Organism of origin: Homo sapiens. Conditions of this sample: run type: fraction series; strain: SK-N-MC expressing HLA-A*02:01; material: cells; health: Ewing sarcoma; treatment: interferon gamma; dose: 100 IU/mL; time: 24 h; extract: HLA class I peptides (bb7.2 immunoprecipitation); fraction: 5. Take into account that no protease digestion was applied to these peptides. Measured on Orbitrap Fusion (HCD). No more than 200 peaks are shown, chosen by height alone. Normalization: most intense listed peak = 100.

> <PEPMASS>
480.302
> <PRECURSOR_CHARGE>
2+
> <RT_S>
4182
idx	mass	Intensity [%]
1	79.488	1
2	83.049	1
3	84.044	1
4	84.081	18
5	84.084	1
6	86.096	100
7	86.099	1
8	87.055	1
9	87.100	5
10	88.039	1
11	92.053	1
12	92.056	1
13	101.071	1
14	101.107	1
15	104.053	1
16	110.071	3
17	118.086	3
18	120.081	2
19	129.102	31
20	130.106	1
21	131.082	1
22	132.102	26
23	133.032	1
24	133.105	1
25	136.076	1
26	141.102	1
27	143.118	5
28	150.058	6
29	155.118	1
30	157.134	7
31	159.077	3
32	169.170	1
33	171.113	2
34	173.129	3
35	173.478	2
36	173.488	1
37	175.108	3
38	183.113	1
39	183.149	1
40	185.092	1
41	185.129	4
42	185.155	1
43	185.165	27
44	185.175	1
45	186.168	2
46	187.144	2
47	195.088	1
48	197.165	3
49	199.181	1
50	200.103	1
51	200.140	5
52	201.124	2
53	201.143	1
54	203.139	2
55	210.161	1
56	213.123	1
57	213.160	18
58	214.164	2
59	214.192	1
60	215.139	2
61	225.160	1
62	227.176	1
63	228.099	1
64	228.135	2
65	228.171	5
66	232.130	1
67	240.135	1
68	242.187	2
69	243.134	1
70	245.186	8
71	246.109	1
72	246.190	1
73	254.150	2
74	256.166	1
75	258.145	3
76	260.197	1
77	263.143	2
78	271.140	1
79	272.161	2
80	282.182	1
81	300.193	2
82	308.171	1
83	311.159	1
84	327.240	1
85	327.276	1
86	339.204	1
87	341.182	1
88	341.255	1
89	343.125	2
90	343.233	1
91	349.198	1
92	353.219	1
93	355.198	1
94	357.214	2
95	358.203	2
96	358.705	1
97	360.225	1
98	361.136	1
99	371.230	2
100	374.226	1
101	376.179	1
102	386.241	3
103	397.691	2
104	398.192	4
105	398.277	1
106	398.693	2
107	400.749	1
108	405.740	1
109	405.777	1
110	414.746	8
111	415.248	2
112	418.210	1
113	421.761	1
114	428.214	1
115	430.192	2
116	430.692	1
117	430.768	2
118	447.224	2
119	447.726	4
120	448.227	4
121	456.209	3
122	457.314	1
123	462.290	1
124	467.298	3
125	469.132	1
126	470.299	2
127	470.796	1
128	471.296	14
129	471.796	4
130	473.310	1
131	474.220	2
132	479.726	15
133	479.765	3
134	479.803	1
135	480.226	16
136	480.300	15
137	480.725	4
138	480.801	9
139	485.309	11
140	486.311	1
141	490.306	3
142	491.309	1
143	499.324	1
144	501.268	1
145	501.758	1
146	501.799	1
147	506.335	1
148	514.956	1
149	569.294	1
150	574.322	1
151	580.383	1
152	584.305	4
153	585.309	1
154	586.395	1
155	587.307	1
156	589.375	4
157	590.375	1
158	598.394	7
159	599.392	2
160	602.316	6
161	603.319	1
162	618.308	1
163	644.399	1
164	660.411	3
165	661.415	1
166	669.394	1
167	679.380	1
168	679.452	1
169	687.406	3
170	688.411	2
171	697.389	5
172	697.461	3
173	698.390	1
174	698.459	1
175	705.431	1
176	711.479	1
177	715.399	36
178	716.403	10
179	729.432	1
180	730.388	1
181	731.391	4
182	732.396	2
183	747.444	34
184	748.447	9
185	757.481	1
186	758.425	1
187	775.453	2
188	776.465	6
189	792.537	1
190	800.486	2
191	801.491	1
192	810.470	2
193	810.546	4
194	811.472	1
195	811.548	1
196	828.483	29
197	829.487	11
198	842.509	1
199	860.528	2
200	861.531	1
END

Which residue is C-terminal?
M, that is, methionine.

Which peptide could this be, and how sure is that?
VLSAVKVLM, 99%

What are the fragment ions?
150.058,y1
263.143,y2
490.306,y4
589.375,y5
660.411,y6
747.444,y7
374.226,y7^2+
860.528,y8
430.768,y8^2+
213.160,b2
300.193,b3
371.230,b4
470.299,b5
598.394,b6
697.461,b7
810.546,b8
405.777,b8^2+
729.432,y7-H2O
421.761,y8-H2O^2+
282.182,b3-H2O
353.219,b4-H2O
580.383,b6-H2O
679.452,b7-H2O
792.537,b8-H2O
185.165,a2
343.233,a4
471.296,parent-H2O^2+
480.300,parent^2+
131.082,int. SA-CO
159.077,int. SA
173.129,int. LS-CO
183.113,int. LS-H2O
201.124,int. LS
228.171,int. VK
240.135,int. SAV-H2O
258.145,int. SAV
327.240,int. VKV
341.255,int. KVL
386.241,int. SAVK
398.277,int. AVKV
84.081,imm K-NH3
86.096,imm L/I
101.107,imm K
104.053,imm M
87.100,imm L/I 13C
186.168,a2 13C
214.164,b2 13C
471.796,parent-H2O^2+ 13C
480.801,parent^2+ 13C
491.309,y4 13C
590.375,y5 13C
599.392,b6 13C
661.415,y6 13C
698.459,b7 13C
748.447,y7 13C
811.548,b8 13C
861.531,y8 13C
Probable co-eluting peptide: GLTTILKNV [z=2] - y1 118.086, b2 171.113, y2 232.130, b3 272.161, y3 360.225, y4 473.310, y5 586.395